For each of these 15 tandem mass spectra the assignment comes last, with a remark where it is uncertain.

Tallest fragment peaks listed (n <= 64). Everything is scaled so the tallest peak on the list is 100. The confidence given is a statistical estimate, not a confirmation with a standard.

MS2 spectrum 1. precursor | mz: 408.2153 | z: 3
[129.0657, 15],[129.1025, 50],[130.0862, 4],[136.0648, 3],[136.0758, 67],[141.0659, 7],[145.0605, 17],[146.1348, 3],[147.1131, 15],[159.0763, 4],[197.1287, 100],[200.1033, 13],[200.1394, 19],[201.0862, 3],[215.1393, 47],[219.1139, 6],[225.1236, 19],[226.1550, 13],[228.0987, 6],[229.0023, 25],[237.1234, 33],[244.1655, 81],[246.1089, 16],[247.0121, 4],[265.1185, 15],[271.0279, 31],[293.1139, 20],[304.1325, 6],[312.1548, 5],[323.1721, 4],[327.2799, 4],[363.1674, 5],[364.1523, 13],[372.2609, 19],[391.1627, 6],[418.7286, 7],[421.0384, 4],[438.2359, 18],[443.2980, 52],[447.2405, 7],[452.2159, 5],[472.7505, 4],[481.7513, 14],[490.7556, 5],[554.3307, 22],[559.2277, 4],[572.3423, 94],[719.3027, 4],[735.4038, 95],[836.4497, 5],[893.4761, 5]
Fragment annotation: y1 +K 147.1131, y2 +P 244.1655, y3 +K 372.2609, y4 +A 443.2980, y5 +E 572.3423, y6 +Y 735.4038, y7 +T 836.4497, y7^2 418.7286, y8 +G 893.4761, y8^2 447.2405, y9^2 +S 490.7556, y1-H2O 129.1025, y1-NH3 130.0862, y2-H2O 226.1550, y5-H2O 554.3307, y8-H2O^2 438.2359, y9-H2O^2 481.7513, b2-H2O 225.1236, b3-H2O 312.1548, a2 215.1393, int. GT-H2O 141.0659, int. SG 145.0605, int. GT 159.0763, int. AK 200.1394, int. EA 201.0862, int. SGT-H2O 228.0987, int. TY-CO 237.1234, int. SGT 246.1089, int. TY 265.1185, int. YE 293.1139, int. YEA 364.1523, Imm-Y 136.0758
Peptide: ELSGTYEAKPK (secure)
Error: -0.0 ppm; Observed mass: 1221.624 Da

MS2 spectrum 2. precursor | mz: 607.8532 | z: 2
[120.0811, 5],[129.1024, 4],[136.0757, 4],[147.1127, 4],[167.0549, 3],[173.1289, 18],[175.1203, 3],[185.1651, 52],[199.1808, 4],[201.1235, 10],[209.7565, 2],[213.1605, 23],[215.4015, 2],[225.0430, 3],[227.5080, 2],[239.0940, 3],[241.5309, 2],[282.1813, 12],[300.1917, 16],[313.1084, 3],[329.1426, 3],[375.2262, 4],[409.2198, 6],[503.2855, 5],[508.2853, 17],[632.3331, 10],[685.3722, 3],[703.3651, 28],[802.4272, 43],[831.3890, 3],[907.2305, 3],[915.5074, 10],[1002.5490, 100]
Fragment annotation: y1 +K 147.1127, y3 +LD 375.2262, y4 +Q 503.2855, y5 +E 632.3331, y6 +A 703.3651, y7 +V 802.4272, y8 +I 915.5074, y9 +S 1002.5490, b2 +LV 213.1605, b3 +S 300.1917, y1-H2O 129.1024, b3-H2O 282.1813, a2 185.1651, int. SI-CO 173.1289, int. SI 201.1235
Peptide: LVSIVAEQLDK (secure)
Error: +0.0 ppm; Source protein: protein O-GlcNAc transferase (LOC113498372, A0A7E5W1N0); Position in protein: 517-527; Protein's organism: Trichoplusia ni; Observed mass: 1213.692 Da

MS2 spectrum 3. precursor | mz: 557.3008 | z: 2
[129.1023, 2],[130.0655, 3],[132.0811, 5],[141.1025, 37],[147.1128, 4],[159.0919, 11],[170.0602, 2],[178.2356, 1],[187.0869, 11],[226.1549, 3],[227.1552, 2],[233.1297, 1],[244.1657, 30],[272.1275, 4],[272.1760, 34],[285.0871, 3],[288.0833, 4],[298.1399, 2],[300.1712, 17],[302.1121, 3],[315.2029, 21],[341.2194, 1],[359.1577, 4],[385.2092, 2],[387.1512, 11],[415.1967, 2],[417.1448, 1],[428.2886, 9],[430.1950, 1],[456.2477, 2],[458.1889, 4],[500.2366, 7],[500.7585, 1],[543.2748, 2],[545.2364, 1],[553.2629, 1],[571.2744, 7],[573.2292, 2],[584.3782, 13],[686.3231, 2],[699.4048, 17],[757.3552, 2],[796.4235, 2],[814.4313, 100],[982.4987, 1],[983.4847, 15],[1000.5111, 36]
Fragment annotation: y1 +K 147.1128, y2 +P 244.1657, y3 +A 315.2029, y4 +I 428.2886, y6 +GV 584.3782, y7 +D 699.4048, y8 +D 814.4313, y9 +W 1000.5111, y9^2 500.7585, b2 +LW 300.1712, b3 +D 415.1967, y1-H2O 129.1023, y2-H2O 226.1549, y8-H2O 796.4235, y9-H2O 982.4987, y9-NH3 983.4847, a2 272.1760, int. DDG 288.0833, int. WD 302.1121, int. GVIA 341.2194, int. DGVI 385.2092, int. DDGV 387.1512, Imm-W 159.0919
Peptide: LWDDGVIAPK (secure)
Error: +0.4 ppm; Observed mass: 1112.587 Da

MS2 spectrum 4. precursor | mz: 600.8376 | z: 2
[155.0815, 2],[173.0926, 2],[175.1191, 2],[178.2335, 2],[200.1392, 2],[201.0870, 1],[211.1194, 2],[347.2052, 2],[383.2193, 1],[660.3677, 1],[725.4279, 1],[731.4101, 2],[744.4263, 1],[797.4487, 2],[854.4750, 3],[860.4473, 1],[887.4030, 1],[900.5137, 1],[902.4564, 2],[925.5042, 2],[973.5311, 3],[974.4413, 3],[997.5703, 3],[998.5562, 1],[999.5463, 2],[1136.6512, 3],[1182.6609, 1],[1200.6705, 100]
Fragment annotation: y1 +R 175.1191, y3 +AT 347.2052, y6 +ALE 660.3677, y7 +A 731.4101, y8 +E 860.4473, y9 +L 973.5311, b7 725.4279, b8 +E 854.4750, b9 +A 925.5042, b2-NH3 211.1194, precursor 1200.6705
Peptide: ARLEAALEATR (probable)
Error: -1.3 ppm; Source protein: Cell division cycle and apoptosis regulator protein 1-like (LOC113500549, A0A7E5W9M1); Position in protein: 982-992; Protein's organism: Trichoplusia ni; Observed mass: 1199.661 Da

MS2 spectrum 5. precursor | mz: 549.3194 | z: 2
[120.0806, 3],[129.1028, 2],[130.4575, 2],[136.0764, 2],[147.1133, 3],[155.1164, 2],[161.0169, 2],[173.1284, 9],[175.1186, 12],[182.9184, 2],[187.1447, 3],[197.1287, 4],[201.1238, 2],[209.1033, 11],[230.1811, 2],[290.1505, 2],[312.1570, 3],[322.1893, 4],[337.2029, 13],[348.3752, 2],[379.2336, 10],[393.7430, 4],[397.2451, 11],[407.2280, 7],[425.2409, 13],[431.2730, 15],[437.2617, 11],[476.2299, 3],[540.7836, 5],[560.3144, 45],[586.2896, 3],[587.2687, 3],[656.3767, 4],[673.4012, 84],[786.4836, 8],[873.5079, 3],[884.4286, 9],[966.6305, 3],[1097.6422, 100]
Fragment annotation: y1 +R 175.1186, y3 +QK 431.2730, y4 +E 560.3144, y5 +L 673.4012, y5^2 337.2029, y6 +I 786.4836, y6^2 393.7430, y7 +S 873.5079, y7^2 437.2617, b3 +(pyro)-QLS 312.1570, b4 +I 425.2409, y5-NH3 656.3767, b4-H2O 407.2280, a2 197.1287, a4 397.2451, int. LS-CO 173.1284, int. LS 201.1238
Peptide: (pyro)-QLSILEQKR (secure)
Error: +0.2 ppm; Source protein: V-type proton ATPase subunit H isoform X1 (LOC113492751, A0A7E5VD25); Position in protein: 372-380; Protein's organism: Trichoplusia ni; Observed mass: 1096.624 Da

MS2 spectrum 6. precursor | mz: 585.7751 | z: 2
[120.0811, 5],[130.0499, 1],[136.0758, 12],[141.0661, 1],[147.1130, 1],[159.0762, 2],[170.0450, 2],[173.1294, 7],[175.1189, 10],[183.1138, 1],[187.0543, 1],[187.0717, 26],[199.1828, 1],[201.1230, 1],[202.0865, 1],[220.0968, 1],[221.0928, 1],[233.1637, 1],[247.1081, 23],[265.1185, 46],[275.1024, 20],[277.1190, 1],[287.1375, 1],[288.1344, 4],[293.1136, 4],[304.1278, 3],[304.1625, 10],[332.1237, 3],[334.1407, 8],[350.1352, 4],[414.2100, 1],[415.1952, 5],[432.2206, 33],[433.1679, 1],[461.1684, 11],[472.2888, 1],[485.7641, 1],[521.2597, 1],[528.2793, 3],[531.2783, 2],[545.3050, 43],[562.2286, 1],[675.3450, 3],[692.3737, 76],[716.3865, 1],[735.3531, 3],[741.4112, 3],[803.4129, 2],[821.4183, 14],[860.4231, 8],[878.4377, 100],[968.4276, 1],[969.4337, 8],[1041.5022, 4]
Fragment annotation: y1 +R 175.1189, y2 +E 304.1625, y3 +Q 432.2206, y4 +L 545.3050, y5 +F 692.3737, y6 +E 821.4183, y7 +G 878.4377, y8 +Y 1041.5022, y8^2 521.2597, b2 +EY 293.1136, b3 +G 350.1352, y2-NH3 287.1375, y3-H2O 414.2100, y3-NH3 415.1952, y4-NH3 528.2793, y5-NH3 675.3450, y6-H2O 803.4129, y7-H2O 860.4231, b2-H2O 275.1024, b3-H2O 332.1237, b4-H2O 461.1684, a2 265.1185, int. GE-CO 159.0762, int. GE 187.0717, int. YG 221.0928, int. EF 277.1190, int. GEF 334.1407, Imm-F 120.0811, Imm-Y 136.0758
Peptide: EYGEFLQER (secure)
Error: +0.3 ppm; Observed mass: 1169.536 Da

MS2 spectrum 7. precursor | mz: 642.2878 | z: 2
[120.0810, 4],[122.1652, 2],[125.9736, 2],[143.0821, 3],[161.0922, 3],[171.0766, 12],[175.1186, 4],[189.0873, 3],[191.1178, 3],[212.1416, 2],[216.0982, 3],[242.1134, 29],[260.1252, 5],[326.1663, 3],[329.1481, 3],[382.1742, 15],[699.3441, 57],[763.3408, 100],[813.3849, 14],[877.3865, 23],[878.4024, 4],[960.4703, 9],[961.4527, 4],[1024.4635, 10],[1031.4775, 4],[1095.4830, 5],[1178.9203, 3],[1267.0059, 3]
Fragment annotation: y1 +R 175.1186, y7 763.3408, y7^2 382.1742, y8 +N 877.3865, y9 +F 1024.4635, y10 +A 1095.4830, b2 +ST 189.0873, b3 +A 260.1252, y7-CH4SO 699.3441, y8-CH4SO 813.3849, b2-H2O 171.0766, b3-H2O 242.1134, a2 161.0922, Imm-F 120.0810
Peptide: STAFNPGEM(ox)TGR (probable)
Error: -0.1 ppm; Observed mass: 1282.561 Da

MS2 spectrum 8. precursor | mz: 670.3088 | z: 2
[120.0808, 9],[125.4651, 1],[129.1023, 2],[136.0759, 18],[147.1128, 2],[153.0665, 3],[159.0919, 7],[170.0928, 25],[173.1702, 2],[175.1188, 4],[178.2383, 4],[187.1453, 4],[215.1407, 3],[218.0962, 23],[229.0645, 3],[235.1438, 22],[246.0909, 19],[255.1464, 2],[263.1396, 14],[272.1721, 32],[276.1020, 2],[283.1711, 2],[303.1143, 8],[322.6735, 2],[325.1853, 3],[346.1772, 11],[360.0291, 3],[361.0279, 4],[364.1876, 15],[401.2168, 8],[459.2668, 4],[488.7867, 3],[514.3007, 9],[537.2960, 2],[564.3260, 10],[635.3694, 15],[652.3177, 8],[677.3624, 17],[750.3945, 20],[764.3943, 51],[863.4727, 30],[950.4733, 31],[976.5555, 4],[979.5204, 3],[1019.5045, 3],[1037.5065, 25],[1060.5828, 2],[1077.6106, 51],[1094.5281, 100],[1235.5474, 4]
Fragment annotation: y1 +R 175.1188, y2 +P 272.1721, y3 +E 401.2168, y4 +I 514.3007, y5 +Y 677.3624, y6 +S 764.3943, y7 +W 950.4733, y8 +S 1037.5065, y9 +G 1094.5281, b2 +NM 246.0909, b3 +G 303.1143, y2-NH3 255.1464, y8-H2O 1019.5045, b2-NH3 229.0645, a2 218.0962, int. MGS 276.1020, int. SYI-H2O 346.1772, int. SYI 364.1876, Imm-Y 136.0759, Imm-W 159.0919
Peptide: NMGSWSYIEPR (secure)
Error: +0.3 ppm; Source protein: 2-oxoglutarate dehydrogenase, mitochondrial (LOC113495459, A0A7E5VP95); Position in protein: 972-982; Protein's organism: Trichoplusia ni; Observed mass: 1338.603 Da

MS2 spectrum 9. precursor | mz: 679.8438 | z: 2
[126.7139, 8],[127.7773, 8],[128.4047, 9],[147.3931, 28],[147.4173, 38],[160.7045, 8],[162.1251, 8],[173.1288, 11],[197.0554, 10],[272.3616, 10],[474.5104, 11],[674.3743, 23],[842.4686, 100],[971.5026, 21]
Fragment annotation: y6 674.3743, y8 +PA 842.4686, y9 +E 971.5026
Peptide: ASSAAEPAPPAPHR (uncertain)
Observed mass: 1357.673 Da

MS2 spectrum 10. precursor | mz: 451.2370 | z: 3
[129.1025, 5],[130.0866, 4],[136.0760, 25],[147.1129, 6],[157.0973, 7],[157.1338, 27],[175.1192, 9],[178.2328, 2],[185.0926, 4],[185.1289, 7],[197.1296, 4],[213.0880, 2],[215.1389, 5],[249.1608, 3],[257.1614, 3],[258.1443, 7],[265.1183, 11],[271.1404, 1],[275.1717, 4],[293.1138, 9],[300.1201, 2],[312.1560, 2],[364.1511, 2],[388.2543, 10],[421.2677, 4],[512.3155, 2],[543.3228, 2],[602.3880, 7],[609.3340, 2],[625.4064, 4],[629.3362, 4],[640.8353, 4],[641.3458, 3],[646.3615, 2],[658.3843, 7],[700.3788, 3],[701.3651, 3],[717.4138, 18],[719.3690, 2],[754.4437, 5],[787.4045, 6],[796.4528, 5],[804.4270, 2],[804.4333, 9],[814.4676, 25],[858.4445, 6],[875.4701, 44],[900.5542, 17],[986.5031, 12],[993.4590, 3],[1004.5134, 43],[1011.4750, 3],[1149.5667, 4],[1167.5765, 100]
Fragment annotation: y1 +R 175.1192, y5 646.3615, y7 +SA 804.4333, y8 +A 875.4701, y9 +E 1004.5134, y10 +Y 1167.5765, y11^2 +L 640.8353, b2 +AL 185.1289, y5-NH3 629.3362, y6-NH3 700.3788, y7-NH3 787.4045, y8-NH3 858.4445, y9-H2O 986.5031, y10-H2O 1149.5667, a2 157.1338, int. YE-CO 265.1183, int. YE 293.1138, int. YEA 364.1511, Imm-Y 136.0760
Peptide: ALYEASASEVRR (secure)
Error: -0.0 ppm; Source protein: Protein phosphatase 1 regulatory subunit 12B isoform X1 (LOC113508672, A0A7E5X556); Position in protein: 791-802; Protein's organism: Trichoplusia ni; Observed mass: 1350.689 Da

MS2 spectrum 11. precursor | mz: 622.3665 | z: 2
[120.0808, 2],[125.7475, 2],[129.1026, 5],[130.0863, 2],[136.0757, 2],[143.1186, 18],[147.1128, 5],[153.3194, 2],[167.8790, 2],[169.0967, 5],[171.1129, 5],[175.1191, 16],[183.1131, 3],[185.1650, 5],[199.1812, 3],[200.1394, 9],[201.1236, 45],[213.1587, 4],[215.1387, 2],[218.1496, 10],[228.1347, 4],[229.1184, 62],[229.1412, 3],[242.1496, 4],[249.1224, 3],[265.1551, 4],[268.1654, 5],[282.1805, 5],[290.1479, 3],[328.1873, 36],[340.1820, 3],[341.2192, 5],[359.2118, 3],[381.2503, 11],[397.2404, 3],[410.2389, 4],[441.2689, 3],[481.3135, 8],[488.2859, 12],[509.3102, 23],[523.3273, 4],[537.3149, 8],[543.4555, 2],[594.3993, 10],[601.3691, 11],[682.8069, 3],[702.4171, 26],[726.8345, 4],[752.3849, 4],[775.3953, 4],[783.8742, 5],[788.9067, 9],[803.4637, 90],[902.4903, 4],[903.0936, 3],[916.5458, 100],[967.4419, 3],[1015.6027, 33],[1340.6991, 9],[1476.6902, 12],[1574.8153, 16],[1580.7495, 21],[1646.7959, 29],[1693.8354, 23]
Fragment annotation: y1 +R 175.1191, y2 +D 290.1479, y4 +VV 488.2859, y5 +I 601.3691, y6 +T 702.4171, y7 +T 803.4637, y8 +L 916.5458, b2 +DL 229.1184, b3 +V 328.1873, b4 +L 441.2689, a2 201.1236, int. LV-CO 185.1650, int. LV 213.1587, int. LT 215.1387
Peptide: DLVLTTIVVDR (uncertain); DLVLTTLVVDR (uncertain)
I/L variants: identical fragment masses.
Observed mass: 1242.718 Da

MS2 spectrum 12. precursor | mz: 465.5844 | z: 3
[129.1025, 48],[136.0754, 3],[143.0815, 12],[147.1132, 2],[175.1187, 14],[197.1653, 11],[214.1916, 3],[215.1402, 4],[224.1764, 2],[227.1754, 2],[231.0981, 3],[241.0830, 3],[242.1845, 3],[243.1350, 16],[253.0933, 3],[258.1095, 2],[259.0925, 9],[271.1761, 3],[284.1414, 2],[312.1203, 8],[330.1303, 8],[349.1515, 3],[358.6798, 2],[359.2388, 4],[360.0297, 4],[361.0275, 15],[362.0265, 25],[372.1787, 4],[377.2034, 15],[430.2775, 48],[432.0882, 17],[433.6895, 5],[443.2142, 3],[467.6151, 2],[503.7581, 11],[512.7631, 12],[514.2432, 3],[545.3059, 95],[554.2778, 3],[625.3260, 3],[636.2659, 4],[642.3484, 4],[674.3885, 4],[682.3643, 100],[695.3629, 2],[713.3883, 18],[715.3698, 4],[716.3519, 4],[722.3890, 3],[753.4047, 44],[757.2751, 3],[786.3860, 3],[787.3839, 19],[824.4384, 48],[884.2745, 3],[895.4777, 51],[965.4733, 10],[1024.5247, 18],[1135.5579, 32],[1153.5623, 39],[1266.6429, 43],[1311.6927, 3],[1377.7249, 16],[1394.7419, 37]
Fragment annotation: y1 +R 175.1187, y3 +AL 359.2388, y4 +A 430.2775, y5 +D 545.3059, y6 +H 682.3643, y7 +A 753.4047, y7^2 377.2034, y8 +A 824.4384, y9 +A 895.4777, y10 +E 1024.5247, y10^2 512.7631, y11 +E 1153.5623, y12 +L 1266.6429, b2 +KL 242.1845, b6 642.3484, b7 +A 713.3883, b9 +HD 965.4733, b11^2 +AA 554.2778, y2-NH3 271.1761, y10-H2O^2 503.7581, y11-H2O 1135.5579, b2-H2O 224.1764, b6-NH3 625.3260, b7-H2O 695.3629, a2 214.1916, precursor 1394.7419, int. AA 143.0815, int. LE-CO 215.1402, int. EE-CO 231.0981, int. EE-H2O 241.0830, int. LE 243.1350, int. HD 253.0933, int. DAA 258.1095, int. EE 259.0925, int. EEA-H2O 312.1203, int. EEA 330.1303, int. LEE 372.1787, int. LEEA 443.2142
Peptide: KLEEAAAHDAALR (secure)
Error: -0.0 ppm; Source protein: Uncharacterized protein LOC113494159 isoform X1 (LOC113494159, A0A7E5VIY4); Position in protein: 761-773; Protein's organism: Trichoplusia ni; Observed mass: 1393.731 Da

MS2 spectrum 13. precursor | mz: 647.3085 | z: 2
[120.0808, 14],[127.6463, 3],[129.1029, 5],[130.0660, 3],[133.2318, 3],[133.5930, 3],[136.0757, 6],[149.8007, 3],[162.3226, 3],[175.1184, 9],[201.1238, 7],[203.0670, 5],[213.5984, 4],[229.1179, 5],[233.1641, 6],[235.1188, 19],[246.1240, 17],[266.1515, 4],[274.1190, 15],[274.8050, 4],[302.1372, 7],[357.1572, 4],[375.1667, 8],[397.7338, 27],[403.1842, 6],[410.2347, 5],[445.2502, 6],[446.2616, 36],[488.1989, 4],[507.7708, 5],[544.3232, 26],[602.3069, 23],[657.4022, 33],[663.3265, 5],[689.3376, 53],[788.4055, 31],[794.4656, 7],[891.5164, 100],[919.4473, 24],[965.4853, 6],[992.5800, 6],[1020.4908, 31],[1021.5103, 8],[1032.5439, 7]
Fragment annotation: y1 +R 175.1184, y6 602.3069, y7 +S 689.3376, y8 +V 788.4055, y9 +M 919.4473, y10 +T 1020.4908, b2 +SW 274.1190, b3 +T 375.1667, b3-H2O 357.1572, b4-H2O 488.1989, a2 246.1240
Peptide: SWTMVSPMAGAR (secure)
Error: +1.5 ppm; Source protein: Kelch-like protein diablo (LOC113498306, A0A7E5W0F9); Position in protein: 437-448; Protein's organism: Trichoplusia ni; Observed mass: 1292.602 Da

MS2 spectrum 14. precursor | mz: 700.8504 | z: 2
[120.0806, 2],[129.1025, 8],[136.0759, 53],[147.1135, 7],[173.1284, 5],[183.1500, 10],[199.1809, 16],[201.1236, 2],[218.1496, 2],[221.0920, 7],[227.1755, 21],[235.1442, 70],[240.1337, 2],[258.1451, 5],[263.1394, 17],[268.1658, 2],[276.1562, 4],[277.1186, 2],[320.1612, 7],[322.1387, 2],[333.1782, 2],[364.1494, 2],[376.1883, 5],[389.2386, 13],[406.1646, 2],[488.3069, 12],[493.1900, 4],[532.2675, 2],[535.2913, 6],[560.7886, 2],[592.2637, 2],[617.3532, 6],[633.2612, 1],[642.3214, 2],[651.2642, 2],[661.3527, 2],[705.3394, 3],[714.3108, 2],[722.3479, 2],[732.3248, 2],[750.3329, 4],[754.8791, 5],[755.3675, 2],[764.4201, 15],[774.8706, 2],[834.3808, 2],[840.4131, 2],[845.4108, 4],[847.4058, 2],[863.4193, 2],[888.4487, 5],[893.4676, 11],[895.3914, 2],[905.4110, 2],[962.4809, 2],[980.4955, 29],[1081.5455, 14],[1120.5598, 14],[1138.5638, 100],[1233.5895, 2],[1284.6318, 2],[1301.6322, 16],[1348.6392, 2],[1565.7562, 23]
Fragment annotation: y1 +K 147.1135, y2 +E 276.1562, y3 +L 389.2386, y4 +V 488.3069, y5 +E 617.3532, y6 +F 764.4201, y7 +E 893.4676, y8 +S 980.4955, y9 +T 1081.5455, y10 +G 1138.5638, y11 +Y 1301.6322, b2 +VY 263.1394, b3 +G 320.1612, y1-H2O 129.1025, y2-H2O 258.1451, y8-H2O 962.4809, y9-H2O^2 532.2675, y10-H2O 1120.5598, y10-H2O^2 560.7886, y11-H2O^2 642.3214, b8-H2O 895.3914, a2 235.1442, int. YG 221.0920, int. EF 277.1186, int. YGT 322.1387, int. SEF 364.1494, int. FEV 376.1883, int. EFE 406.1646, int. SEFE 493.1900, Imm-F 120.0806, Imm-Y 136.0759
Peptide: VYGTSEFEVLEK (secure)
Error: -0.6 ppm; Observed mass: 1399.686 Da

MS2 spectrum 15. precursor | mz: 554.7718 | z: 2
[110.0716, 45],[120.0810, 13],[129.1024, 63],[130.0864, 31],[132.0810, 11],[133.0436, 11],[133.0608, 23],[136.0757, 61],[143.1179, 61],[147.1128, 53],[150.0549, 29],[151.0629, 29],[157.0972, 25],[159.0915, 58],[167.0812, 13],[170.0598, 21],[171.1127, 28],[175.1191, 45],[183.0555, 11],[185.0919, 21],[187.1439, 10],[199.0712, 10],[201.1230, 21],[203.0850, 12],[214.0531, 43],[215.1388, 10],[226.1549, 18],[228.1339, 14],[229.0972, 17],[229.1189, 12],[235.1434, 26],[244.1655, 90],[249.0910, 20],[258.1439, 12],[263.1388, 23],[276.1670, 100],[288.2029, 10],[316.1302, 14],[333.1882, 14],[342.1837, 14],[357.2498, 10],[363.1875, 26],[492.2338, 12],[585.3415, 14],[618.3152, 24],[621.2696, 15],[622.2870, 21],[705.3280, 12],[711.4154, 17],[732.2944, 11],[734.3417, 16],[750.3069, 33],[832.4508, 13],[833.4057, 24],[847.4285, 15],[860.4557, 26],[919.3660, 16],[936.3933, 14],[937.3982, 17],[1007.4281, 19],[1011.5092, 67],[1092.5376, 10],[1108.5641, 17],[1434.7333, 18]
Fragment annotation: y1 +K 147.1128, y2 +P 244.1655, y3 +L 357.2498, y5 +PM 585.3415, y8 +STS 860.4557, b2 +TM(ox) 249.0910, y1-H2O 129.1024, y1-NH3 130.0864, y2-H2O 226.1549, b2-CH4SO 185.0919
Peptide: TM(ox)STSPMLPK (secure)
Error: -1.2 ppm; Source protein: Scavenger receptor class B member 1 (LOC118280286, A0A9R0DJ25); Position in protein: 9-18; Protein's organism: Spodoptera frugiperda; Observed mass: 1107.529 Da

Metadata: The study's record names Spodoptera frugiperda and Trichoplusia ni. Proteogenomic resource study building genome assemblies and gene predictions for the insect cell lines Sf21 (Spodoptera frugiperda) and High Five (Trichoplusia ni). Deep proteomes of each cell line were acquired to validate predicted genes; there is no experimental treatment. Cleavage enzyme: trypsin. Peaks come from MaxQuant's processed lists, in which most multiply charged fragments are given as 1+.